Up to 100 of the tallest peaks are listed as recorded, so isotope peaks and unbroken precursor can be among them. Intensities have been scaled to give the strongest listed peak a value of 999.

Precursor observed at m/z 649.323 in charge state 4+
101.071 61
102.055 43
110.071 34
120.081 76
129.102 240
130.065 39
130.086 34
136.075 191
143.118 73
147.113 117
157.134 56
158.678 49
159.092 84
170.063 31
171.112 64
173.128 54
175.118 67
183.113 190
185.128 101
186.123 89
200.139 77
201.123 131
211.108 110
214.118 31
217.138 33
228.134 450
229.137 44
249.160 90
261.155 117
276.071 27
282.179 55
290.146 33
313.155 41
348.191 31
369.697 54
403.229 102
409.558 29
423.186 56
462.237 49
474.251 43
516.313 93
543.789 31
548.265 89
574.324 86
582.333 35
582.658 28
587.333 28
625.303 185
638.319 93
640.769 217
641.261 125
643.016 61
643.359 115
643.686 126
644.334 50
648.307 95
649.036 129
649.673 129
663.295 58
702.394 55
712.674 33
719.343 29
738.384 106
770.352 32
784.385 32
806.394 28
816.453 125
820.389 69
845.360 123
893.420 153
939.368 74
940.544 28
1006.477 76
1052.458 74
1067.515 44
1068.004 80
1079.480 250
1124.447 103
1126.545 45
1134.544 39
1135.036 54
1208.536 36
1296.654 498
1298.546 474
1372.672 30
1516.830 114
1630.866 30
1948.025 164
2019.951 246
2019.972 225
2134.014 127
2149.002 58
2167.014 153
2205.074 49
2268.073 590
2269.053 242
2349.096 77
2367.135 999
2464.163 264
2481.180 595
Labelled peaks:
| m/z | ion |
|---|---|
| 147.113 | y1 +K |
| 261.155 | y2 +N |
| 548.265 | y5 +GTE |
| 663.295 | y6 +D |
| 939.368 | y8 +EM(+15.99) |
| 1052.458 | y9 +I |
| 770.352 | y13^2 |
| 2167.014 | y18 |
| 2268.073 | y19 +T |
| 1134.544 | y19^2 |
| 2367.135 | y20 +V |
| 2481.180 | y21 +N |
| 228.134 | b2 +LN |
| 2205.074 | b19 |
| 129.102 | y1-18 |
| 130.086 | y1-17 |
| 2019.972 | y17-18 |
| 2149.002 | y18-18 |
| 2464.163 | y21-17 |
| 211.108 | b2-17 |
| 200.139 | a2 |
| 101.071 | immonium Q |
| 102.055 | immonium E |
| 229.137 | b2 isotope |
| 1135.036 | y19^2 isotope |
Interpretation: LNVTEQEKIDKLMIEM(+15.99)DGTENK
Chance of being right: 99%
Calculated mass: 2593.2615 Da
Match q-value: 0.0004
Measured neutral mass: 2593.263 Da
Residues whose order the peaks leave open: E5-I9, D10-M13, E15-M16, G18-T19

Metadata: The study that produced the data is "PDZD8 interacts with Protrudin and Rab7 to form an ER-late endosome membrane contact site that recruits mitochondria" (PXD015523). Material from Homo sapiens was analysed. The sample: strain: HCT116; material: cells; treatment: DSP crosslinking; extract: immunoprecipitation, on-bead tryptic digest. Proteins were proteolysed with trypsin. The spectra were recorded on Q Exactive Plus. The software merged each recognised isotope cluster into one peak at charge 1.